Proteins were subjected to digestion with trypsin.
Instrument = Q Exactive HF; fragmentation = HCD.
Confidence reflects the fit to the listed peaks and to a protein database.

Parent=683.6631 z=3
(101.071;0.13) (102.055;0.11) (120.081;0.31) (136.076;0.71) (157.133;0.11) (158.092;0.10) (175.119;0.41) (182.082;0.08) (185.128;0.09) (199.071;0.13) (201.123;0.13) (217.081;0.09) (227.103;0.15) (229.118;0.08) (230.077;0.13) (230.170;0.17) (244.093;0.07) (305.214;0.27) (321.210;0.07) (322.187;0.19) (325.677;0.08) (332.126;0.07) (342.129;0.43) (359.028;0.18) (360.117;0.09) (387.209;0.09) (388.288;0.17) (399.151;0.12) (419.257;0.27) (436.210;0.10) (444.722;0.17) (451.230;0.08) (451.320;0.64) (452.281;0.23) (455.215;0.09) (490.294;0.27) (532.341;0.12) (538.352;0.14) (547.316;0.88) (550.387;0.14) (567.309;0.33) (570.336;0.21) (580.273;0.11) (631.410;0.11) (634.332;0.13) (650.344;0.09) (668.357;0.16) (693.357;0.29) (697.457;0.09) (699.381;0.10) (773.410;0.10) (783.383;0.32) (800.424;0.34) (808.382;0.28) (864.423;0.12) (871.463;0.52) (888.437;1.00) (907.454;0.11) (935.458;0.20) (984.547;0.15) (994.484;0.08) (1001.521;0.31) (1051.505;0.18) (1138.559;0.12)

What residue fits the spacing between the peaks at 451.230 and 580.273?
The spacing of 129.043 matches glutamate (E), whose residue mass is 129.043.

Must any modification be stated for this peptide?
Yes - a TMTpro tag on the N-terminus.

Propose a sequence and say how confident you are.
#1 (tmtpro)-FDTDQSGSVDLEEFR (confidence 99%)

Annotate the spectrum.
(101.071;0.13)[immonium Q] (102.055;0.11)[immonium E] (120.081;0.31)[immonium F] (136.076;0.71)[none] (157.133;0.11)[none] (158.092;0.10)[y1-17] (175.119;0.41)[y1] (182.082;0.08)[none] (185.128;0.09)[none] (199.071;0.13)[none] (201.123;0.13)[none] (217.081;0.09)[none] (227.103;0.15)[none] (229.118;0.08)[none] (230.077;0.13)[none] (230.170;0.17)[none] (244.093;0.07)[none] (305.214;0.27)[tag ion] (321.210;0.07)[none] (322.187;0.19)[y2] (325.677;0.08)[none] (332.126;0.07)[none] (342.129;0.43)[none] (359.028;0.18)[none] (360.117;0.09)[none] (387.209;0.09)[none] (388.288;0.17)[none] (399.151;0.12)[none] (419.257;0.27)[none] (436.210;0.10)[none] (444.722;0.17)[none] (451.230;0.08)[y3] (451.320;0.64)[none] (452.281;0.23)[b1] (455.215;0.09)[none] (490.294;0.27)[none] (532.341;0.12)[none] (538.352;0.14)[none] (547.316;0.88)[none] (550.387;0.14)[none] (567.309;0.33)[b2] (570.336;0.21)[none] (580.273;0.11)[y4] (631.410;0.11)[none] (634.332;0.13)[none] (650.344;0.09)[b3-18] (668.357;0.16)[b3] (693.357;0.29)[y5] (697.457;0.09)[none] (699.381;0.10)[none] (773.410;0.10)[none] (783.383;0.32)[b4] (800.424;0.34)[none] (808.382;0.28)[y6] (864.423;0.12)[none] (871.463;0.52)[none] (888.437;1.00)[none] (907.454;0.11)[y7] (935.458;0.20)[none] (984.547;0.15)[none] (994.484;0.08)[y8] (1001.521;0.31)[none] (1051.505;0.18)[y9] (1138.559;0.12)[none]
Likely also present: (tmtpro)-NAGPEDLIATEAM(ox)LQR, 3+, precursor 683.69. Ions: b2 490.294, b3 547.316, y5 634.332, b5 773.410, y7 864.423, b6 888.437, y8 935.458, b7 1001.521